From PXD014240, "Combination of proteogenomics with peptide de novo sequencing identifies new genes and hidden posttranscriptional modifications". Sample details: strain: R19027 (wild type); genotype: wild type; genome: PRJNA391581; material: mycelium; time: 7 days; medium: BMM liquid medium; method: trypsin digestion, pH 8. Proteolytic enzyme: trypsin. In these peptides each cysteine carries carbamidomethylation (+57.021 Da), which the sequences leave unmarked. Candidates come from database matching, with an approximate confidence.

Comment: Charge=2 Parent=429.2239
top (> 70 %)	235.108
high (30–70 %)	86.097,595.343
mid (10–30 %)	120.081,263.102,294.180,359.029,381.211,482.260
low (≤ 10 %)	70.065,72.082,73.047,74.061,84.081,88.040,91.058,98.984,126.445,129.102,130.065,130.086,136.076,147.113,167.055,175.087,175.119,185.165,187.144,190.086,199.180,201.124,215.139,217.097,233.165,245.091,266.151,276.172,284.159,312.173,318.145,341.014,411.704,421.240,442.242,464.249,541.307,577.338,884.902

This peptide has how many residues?
7 residues long.

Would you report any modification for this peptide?
No, there is none to report.

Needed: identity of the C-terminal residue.
K = lysine.

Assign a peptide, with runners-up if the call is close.
DFLTSFK (99%)

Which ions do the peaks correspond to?
mz,ion
74.061,T immonium
84.081,K-NH3 immonium
86.097,L/I immonium
88.040,a1
120.081,F immonium
129.102,y1-H2O
130.086,y1-NH3
147.113,y1
187.144,internal-LT-CO
215.139,internal-LT
235.108,a2
245.091,b2-H2O
263.102,b2
276.172,y2-H2O
294.180,y2
381.211,y3
464.249,y4-H2O
482.260,y4
577.338,y5-H2O
595.343,y5

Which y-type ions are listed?
y1, y2, y3, y4 and y5.

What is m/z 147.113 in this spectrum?
At m/z 147.113: y1, corresponding to the last residue (K), charge 1+.

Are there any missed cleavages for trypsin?
Zero missed sites.

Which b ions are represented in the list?
b2.